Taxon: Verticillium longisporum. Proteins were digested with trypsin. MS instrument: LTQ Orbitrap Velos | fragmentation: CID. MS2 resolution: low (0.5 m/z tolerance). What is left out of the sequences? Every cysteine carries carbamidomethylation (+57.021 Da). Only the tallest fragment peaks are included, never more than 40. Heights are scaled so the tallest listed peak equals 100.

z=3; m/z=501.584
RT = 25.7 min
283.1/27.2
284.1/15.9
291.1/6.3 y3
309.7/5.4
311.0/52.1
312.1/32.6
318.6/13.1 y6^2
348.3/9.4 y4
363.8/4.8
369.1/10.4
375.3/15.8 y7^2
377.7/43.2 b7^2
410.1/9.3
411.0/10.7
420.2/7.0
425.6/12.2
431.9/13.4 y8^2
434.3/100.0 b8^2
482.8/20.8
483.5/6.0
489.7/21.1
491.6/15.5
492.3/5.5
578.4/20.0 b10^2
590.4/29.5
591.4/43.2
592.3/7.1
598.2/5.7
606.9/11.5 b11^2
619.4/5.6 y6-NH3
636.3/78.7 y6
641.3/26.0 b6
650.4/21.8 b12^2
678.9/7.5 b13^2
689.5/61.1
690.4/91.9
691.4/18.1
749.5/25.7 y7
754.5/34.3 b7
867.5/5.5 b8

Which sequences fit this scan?
NRDPSALLQCGSGK 99%